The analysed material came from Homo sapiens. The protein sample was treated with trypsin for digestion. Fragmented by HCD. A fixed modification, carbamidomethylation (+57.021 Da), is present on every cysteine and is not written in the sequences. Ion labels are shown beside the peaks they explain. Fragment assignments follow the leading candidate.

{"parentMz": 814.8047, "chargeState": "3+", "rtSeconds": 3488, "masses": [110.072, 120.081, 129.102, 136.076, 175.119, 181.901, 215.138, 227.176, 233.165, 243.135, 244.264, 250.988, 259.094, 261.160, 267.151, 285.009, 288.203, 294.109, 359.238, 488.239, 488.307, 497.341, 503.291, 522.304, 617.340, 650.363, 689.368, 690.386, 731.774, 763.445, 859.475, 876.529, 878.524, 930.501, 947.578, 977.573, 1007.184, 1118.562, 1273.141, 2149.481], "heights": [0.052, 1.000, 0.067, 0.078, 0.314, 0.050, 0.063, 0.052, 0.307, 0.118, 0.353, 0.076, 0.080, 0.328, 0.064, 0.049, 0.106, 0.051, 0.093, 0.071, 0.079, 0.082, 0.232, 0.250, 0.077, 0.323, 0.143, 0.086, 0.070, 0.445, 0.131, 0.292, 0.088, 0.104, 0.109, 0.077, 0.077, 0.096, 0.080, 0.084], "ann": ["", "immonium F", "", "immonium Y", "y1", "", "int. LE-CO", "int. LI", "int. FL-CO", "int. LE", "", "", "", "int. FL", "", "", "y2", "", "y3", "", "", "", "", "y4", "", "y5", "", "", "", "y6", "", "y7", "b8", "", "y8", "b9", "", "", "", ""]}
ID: GYFLKGVLVFLEQALIQYALR with an M+1 precursor
Assignment confidence: good
Mods: none
Elemental formula: C119H185N27O28
Monoisotopic mass: 2440.3882 Da
Protein match: Serine--tRNA ligase, cytoplasmic (SARS1, P49591)
Organism: Homo sapiens
Measured neutral mass: 2441.392 Da (M+1 peak)
Order taken from the database: G1-L8, F10-Q13